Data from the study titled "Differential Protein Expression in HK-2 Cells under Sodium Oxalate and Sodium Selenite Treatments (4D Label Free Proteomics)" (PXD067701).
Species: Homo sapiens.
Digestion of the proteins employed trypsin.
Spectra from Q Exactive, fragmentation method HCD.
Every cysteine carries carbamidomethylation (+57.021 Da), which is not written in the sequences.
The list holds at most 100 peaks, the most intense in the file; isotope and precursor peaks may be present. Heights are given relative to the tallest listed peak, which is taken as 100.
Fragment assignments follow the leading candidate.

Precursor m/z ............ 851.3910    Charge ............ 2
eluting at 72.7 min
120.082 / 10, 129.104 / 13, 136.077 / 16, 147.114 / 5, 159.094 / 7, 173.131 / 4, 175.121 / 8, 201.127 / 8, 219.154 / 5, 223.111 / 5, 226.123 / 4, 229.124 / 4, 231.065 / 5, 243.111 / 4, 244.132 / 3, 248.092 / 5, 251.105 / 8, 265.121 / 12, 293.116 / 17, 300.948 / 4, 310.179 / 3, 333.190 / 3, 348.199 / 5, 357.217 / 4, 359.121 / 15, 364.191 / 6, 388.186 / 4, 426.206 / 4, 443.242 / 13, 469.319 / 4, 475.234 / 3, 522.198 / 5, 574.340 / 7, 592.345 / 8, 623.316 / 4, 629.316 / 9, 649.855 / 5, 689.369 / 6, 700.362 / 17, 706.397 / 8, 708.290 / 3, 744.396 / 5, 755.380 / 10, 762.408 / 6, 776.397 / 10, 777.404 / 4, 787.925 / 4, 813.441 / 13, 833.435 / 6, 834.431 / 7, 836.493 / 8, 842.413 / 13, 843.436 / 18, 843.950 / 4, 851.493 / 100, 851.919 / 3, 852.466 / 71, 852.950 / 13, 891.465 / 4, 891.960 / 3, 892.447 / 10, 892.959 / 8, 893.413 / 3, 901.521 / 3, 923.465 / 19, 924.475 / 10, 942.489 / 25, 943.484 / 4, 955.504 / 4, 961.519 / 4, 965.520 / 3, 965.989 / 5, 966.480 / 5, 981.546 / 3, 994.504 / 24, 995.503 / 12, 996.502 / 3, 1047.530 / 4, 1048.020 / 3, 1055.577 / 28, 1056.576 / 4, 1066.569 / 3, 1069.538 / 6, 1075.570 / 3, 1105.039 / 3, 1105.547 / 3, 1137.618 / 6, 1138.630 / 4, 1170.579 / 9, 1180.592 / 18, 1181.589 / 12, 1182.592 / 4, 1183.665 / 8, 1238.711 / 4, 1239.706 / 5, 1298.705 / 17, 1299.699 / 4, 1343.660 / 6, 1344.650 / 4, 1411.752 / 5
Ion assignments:
* 120.08 = Imm-F
* 136.08 = Imm-Y
* 159.09 = Imm-W
* 175.12 = y1
* 231.07 = b2
* 333.19 = y3
* 359.12 = b3
* 443.24 = y4-H2O
* 522.20 = b4
* 574.34 = y5
* 689.37 = y6
* 776.40 = y7
* 777.40 = y7 isotope
* 923.47 = y8
* 924.48 = y8 isotope
* 994.50 = y9
* 995.50 = y9 isotope
* 996.50 = y9 2nd isotope
* 1180.59 = y10
* 1181.59 = y10 isotope
* 1182.59 = y10 2nd isotope
* 1343.66 = y11
Best candidate: DDQYWAFSDIQTGR
Match probability: 99%
Alternatives: none in contention
PTMs: none
Chemical formula: C75H104N20O26
Calculated mass: 1700.7431 Da
Share of listed intensity explained: 24%
Bond coverage: 10 of 13
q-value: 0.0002
Organism: Homo sapiens
Neutral mass: 1700.767 Da
Peptide ends: one end was not made by the enzyme